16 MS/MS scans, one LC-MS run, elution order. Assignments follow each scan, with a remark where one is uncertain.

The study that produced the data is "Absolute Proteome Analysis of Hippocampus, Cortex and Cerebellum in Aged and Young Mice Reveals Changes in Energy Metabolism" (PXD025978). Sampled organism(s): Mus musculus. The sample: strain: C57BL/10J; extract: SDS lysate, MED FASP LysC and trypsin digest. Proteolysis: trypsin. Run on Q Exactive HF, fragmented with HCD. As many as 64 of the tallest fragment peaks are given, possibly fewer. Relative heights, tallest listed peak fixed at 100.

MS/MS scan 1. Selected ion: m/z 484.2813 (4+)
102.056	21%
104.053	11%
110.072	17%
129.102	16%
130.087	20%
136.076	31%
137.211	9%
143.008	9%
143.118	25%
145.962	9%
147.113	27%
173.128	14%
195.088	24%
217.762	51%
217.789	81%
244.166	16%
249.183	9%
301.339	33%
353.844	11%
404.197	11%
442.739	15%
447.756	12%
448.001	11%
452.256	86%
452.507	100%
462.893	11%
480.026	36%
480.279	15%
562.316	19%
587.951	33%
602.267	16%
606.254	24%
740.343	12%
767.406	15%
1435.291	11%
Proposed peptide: unidentified

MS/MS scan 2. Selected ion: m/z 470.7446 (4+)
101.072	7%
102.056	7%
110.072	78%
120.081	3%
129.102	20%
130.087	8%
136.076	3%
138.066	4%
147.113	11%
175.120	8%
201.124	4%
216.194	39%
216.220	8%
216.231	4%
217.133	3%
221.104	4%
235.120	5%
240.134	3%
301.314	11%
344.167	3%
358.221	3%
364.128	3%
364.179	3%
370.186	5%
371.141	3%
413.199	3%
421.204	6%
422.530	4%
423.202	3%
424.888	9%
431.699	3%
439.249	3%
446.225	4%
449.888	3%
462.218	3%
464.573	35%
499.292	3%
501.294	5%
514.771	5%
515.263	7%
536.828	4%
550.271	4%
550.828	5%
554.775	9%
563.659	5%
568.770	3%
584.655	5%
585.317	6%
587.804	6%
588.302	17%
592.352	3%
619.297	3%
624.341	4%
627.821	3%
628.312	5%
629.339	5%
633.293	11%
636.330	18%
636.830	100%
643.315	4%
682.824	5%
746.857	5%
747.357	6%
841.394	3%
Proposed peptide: [-17.0265]-QHDHLTRQHEVQLQK (tentative)
What each peak is:
101.072,immonium Q
102.056,immonium E
110.072,immonium H
129.102,y1-H2O+
130.087,y1-NH3+
147.113,y1+
221.104,a2+
364.128,b3+
422.530,b10+++
499.292,y4-NH3+
568.770,b9++
633.293,b10++
682.824,b11++
746.857,b12++
747.357,b12++ isotope

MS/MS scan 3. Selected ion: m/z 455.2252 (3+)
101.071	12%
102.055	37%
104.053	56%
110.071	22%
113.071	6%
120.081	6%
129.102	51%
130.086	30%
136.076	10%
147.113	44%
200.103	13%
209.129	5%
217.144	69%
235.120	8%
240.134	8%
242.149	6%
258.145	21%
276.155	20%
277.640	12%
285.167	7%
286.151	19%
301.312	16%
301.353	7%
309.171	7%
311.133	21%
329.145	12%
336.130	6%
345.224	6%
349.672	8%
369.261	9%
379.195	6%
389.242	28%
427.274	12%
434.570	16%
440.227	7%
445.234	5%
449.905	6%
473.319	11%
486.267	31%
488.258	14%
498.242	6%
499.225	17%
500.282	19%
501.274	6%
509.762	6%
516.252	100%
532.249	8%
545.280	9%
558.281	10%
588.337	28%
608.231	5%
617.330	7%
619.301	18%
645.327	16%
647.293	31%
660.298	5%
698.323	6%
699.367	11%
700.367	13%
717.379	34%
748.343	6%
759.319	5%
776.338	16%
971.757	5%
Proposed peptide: QRSSGMEAQLEK (firm)
From protein: Cortactin-binding protein 2 (Cttnbp2, B9EJA2)
What each peak is:
101.071,a1+
102.055,immonium E
104.053,immonium M
129.102,y1-H2O+
130.086,y1-NH3+
147.113,y1+
200.103,int(AQ)
242.149,int(QL)
258.145,y2-H2O+
276.155,y2+
285.167,b2+
311.133,int(EAQ-H2O)
329.145,int(EAQ)
389.242,y3+
488.258,a5+
498.242,b5-H2O+
499.225,b5-NH3+
516.252,b5+
588.337,y5+
619.301,a6+
647.293,b6+
699.367,y6-H2O+
717.379,y6+
748.343,a7+
776.338,b7+

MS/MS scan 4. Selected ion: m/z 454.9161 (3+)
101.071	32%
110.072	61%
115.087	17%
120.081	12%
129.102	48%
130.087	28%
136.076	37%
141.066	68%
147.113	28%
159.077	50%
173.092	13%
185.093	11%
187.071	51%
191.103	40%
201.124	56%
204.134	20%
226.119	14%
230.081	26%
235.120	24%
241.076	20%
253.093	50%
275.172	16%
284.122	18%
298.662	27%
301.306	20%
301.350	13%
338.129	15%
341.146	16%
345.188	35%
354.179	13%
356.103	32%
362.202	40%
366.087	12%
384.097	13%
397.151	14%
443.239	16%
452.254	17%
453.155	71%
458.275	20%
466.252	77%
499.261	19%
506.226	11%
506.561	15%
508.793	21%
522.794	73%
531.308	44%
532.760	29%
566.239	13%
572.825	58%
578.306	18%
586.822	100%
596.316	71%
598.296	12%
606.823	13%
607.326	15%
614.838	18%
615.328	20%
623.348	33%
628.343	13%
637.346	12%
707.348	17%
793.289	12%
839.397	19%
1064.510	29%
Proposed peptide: unidentified

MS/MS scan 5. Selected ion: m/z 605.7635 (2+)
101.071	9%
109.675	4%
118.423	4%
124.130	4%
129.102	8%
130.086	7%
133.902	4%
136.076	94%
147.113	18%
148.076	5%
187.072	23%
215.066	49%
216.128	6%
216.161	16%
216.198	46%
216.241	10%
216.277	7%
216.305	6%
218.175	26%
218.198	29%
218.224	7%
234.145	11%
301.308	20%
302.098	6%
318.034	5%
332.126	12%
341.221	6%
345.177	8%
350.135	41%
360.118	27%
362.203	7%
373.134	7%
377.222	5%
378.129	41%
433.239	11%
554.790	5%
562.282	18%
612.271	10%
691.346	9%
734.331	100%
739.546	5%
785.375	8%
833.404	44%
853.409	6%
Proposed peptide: unassigned

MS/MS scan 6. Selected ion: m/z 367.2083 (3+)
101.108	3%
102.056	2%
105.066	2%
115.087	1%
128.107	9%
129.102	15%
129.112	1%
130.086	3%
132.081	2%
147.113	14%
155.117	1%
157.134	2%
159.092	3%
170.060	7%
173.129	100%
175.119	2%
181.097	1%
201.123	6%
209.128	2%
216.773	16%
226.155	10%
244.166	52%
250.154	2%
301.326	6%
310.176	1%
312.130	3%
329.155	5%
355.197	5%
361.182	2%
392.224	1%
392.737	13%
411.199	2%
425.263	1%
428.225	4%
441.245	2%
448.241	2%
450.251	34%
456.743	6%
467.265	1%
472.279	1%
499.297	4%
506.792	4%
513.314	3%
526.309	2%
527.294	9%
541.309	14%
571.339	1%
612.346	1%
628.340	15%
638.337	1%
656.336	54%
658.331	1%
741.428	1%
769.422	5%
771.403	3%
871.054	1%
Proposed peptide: SLANNVGLSPK (tentative)
What each peak is:
101.108,immonium K
129.102,y1-H2O+
130.086,y1-NH3+
147.113,y1+
173.129,a2+
201.123,b2+
226.155,y2-H2O+
244.166,y2+
355.197,int(GLSP)
441.245,y9-H2O++
450.251,y9++
506.792,y10++
628.340,a7+
656.336,b7+
741.428,a8+
769.422,b8+

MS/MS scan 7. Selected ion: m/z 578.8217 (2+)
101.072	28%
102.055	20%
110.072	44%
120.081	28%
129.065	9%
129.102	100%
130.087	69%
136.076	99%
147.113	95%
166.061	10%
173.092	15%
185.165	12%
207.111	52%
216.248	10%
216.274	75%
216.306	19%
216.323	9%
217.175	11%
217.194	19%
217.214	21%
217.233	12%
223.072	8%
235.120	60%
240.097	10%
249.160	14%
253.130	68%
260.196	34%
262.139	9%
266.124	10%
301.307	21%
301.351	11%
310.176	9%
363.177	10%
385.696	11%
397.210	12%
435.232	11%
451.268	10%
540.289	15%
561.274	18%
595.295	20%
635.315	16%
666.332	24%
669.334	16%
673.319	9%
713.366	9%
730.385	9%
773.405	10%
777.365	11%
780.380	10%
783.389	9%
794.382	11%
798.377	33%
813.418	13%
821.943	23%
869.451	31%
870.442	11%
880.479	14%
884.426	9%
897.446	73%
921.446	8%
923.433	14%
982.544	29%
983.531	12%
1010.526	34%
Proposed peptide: YISRDYVLK (fair)
What each peak is:
129.102,y1-H2O+
130.087,y1-NH3+
136.076,immonium Y
147.113,y1+
249.160,a2+
260.196,y2+
310.176,y5-H2O++
635.315,b5+
798.377,b6+
869.451,a7+
880.479,y7+
897.446,b7+
1010.526,b8+
Looks chimeric with: TPRNAESQPHQPPLRLHQQFESYK (5+), giving y3+ 397.210, b5+ 540.289, b6+ 669.334, y5+ 673.319, b8+ 884.426

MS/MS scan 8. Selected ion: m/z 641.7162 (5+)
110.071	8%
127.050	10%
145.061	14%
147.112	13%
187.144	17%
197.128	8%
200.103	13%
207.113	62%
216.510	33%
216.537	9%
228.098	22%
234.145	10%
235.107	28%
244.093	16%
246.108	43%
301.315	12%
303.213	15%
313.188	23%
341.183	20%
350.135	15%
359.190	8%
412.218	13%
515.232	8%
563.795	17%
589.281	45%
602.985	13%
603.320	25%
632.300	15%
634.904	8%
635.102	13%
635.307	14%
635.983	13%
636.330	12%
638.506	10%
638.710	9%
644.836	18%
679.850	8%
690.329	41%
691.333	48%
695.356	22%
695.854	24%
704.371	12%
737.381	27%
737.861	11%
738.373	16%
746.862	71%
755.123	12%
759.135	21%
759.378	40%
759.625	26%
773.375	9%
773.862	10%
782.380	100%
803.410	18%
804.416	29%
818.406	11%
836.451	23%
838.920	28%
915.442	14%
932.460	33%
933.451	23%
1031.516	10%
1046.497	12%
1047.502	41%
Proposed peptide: GNSDRPLNDNQWHNVVITRDSSNTHSLK (speculative)
What each peak is:
110.071,immonium H
147.112,y1+
341.183,y6-H2O++
603.320,y16+++
679.850,y12++
Looks chimeric with: SFDQLTPEESK (2+), giving y2+ 234.145, b2+ 235.107, b3+ 350.135, y5+ 589.281, y6+ 690.329, y7+ 803.410, y9+ 1046.497

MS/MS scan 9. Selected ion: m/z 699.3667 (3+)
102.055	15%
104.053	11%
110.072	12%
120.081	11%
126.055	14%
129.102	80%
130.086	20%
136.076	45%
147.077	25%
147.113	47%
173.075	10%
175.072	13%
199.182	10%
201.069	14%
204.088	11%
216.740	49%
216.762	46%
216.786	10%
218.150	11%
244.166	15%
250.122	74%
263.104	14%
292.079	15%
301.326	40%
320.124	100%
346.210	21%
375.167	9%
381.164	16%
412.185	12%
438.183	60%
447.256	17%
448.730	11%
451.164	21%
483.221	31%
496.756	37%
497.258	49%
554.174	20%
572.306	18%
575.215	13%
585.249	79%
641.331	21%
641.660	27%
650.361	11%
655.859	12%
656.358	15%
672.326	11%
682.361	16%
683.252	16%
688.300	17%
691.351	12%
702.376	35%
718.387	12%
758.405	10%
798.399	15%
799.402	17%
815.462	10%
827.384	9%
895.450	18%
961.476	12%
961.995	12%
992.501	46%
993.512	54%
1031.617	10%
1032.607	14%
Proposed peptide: none found

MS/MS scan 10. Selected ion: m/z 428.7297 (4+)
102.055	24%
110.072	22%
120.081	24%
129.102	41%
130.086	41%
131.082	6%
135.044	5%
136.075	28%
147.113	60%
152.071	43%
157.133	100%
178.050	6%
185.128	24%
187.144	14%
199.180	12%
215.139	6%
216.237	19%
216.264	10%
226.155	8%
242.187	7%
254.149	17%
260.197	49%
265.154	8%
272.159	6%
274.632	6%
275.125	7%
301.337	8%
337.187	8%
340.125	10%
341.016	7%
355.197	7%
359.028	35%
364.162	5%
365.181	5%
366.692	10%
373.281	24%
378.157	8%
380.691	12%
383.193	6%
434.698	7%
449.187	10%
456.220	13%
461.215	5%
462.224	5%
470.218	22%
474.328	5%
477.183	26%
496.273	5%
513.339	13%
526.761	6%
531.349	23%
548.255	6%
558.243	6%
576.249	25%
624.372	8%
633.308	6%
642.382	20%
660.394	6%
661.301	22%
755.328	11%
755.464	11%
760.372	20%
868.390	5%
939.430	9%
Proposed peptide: not identified

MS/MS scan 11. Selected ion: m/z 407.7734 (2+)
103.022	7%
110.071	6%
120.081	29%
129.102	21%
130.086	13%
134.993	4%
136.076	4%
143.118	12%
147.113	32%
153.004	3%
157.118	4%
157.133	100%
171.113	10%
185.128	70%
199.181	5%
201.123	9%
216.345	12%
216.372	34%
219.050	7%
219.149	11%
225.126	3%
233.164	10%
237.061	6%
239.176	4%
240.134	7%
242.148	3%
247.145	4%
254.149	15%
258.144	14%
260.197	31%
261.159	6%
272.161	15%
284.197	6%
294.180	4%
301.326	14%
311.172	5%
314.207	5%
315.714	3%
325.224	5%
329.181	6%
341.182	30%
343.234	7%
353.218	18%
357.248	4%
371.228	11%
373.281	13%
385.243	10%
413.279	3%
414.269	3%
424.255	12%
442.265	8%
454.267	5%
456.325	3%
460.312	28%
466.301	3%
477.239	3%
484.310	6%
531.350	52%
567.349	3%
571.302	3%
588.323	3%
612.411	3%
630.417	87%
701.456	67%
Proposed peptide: LAVASLLK (firm)
From protein: Protein MON2 homolog (Mon2, Q80TL7)
What each peak is:
129.102,y1-H2O+
130.086,y1-NH3+
143.118,int(AV-CO)
147.113,y1+
157.133,a2+
171.113,int(AV)
185.128,b2+
201.123,int(SL)
240.134,int(VAS-H2O)
242.148,int(AVA)
254.149,int(ASL-H2O)
258.144,int(VAS)
260.197,y2+
272.161,int(ASL)
284.197,b3+
314.207,int(SLL)
315.714,y6++
329.181,int(AVAS)
371.228,int(VASL)
373.281,y3+
385.243,int(ASLL)
414.269,a5+
424.255,b5-H2O+
442.265,b5+
460.312,y4+
531.350,y5+
612.411,y6-H2O+
630.417,y6+
701.456,y7+

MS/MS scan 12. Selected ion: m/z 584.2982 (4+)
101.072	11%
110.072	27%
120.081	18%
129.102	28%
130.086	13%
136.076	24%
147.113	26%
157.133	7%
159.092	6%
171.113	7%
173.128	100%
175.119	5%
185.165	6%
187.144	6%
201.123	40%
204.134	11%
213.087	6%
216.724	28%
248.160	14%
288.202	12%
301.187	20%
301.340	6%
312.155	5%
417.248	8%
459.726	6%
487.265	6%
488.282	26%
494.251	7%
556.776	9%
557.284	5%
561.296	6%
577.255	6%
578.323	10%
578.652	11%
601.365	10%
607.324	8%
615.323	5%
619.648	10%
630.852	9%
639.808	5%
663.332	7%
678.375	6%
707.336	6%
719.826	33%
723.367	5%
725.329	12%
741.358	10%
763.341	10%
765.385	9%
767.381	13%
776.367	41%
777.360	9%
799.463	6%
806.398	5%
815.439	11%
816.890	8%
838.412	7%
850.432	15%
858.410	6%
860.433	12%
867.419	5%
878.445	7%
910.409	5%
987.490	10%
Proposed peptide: unassigned

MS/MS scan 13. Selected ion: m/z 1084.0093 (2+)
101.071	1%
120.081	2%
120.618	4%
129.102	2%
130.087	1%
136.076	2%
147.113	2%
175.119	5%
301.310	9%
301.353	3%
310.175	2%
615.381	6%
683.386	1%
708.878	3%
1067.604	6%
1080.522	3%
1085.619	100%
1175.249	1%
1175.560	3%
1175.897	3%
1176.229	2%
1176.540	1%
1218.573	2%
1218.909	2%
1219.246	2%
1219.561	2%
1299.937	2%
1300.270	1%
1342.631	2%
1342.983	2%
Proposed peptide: not identified

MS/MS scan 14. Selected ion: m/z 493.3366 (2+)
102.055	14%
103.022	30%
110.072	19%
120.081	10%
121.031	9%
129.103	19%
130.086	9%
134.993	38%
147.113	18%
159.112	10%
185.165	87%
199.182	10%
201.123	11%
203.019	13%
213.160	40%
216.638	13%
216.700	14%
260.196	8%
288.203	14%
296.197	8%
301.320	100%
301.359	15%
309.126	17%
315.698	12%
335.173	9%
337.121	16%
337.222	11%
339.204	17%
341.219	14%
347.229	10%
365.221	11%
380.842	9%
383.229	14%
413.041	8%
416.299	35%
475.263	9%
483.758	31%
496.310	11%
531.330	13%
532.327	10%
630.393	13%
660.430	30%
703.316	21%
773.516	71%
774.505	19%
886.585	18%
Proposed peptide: VLLSLLSIK (good)
From protein: DDB1- and CUL4-associated factor 1 (Dcaf1, Q80TR8)
What each peak is:
129.103,y1-H2O+
130.086,y1-NH3+
147.113,y1+
185.165,a2+
213.160,b2+
260.196,y2+
347.229,y3+
660.430,y6+
773.516,y7+

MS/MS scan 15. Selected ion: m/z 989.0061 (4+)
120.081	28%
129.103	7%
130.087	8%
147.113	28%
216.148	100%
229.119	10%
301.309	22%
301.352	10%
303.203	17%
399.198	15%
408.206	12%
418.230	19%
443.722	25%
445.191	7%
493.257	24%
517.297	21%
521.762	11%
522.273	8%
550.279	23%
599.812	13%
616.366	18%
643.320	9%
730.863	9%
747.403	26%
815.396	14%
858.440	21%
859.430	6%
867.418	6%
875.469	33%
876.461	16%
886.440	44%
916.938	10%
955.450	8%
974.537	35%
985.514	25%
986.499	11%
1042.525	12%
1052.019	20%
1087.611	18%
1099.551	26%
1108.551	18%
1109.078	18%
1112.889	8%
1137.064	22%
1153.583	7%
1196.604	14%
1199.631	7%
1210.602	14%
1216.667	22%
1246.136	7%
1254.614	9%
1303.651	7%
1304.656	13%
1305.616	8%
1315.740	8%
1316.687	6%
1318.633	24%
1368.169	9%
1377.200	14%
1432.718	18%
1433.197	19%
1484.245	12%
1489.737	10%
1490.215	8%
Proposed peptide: no peptide assigned
A peptide near this m/z would explain some peaks: RGTGGVDTAAVGGVFDVSNADRLGFSEVELVQMVVDGVK (4+), giving y1+ 147.113, y3+ 303.203, y4+ 418.230, y5+ 517.297, y6+ 616.366, b7+ 643.320, y7+ 747.403, b9+ 815.396, y8+ 875.469, b10+ 886.440, y9+ 974.537, b12+ 1042.525, y10+ 1087.611, b13+ 1099.551, y11+ 1216.667

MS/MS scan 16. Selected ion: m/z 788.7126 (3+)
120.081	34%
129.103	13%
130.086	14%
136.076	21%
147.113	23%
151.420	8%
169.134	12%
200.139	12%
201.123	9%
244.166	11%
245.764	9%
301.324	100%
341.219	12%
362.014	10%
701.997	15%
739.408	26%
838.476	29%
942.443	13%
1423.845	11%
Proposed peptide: unidentified